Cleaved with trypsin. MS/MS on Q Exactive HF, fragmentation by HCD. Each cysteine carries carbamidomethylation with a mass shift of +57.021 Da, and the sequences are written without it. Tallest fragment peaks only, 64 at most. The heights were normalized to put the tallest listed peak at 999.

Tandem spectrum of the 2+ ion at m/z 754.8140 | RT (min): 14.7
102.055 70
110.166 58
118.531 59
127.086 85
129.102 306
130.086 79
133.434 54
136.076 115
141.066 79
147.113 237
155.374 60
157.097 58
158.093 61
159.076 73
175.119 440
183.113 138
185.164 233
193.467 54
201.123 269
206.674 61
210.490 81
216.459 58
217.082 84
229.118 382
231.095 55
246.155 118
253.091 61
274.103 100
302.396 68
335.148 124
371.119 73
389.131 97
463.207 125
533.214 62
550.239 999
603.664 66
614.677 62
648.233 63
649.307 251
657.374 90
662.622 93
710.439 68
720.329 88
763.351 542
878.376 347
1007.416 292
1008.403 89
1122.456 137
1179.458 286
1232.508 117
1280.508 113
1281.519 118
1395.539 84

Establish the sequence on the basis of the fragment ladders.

A neutral mass of 1507.613 Da follows from the precursor at m/z 754.8140 with charge 2+.

In the y series, reading runs from the C-terminus and begins at water plus a proton (19.018):
y1 175.119: +156.101 = R
y2 335.148: +160.029 = C(+57.02)
y3 463.207: +128.059 = Q
y4 550.239: +87.032 = S
y5 649.307: +99.068 = V
y6 763.351: +114.044 = N
y7 878.376: +115.025 = D
y8 1007.416: +129.040 = E
y9 1122.456: +115.040 = D
y10 1179.458: +57.002 = G
y11 1280.508: +101.050 = T
y12 1395.539: +115.031 = D
Last y ion to MH+: 113.08 = L/I

For the matched peptide, IDTGDEDNVSQCR, the calculated mass is 1507.621 Da. Caveat: nothing in these steps tells L from I.

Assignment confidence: 99%
Labelled peaks:
  102.055 immonium E
  141.066 int. TG-H2O
  158.093 y1-NH3
  159.076 int. TG
  175.119 y1
  201.123 a2
  217.082 int. DT
  229.118 b2
  274.103 int. DTG
  335.148 y2
  389.131 int. DTGD
  463.207 y3
  533.214 y4-NH3
  550.239 y4
  649.307 y5
  763.351 y6
  878.376 y7
  1007.416 y8
  1122.456 y9
  1179.458 y10
  1280.508 y11
  1281.519 y11 isotope
  1395.539 y12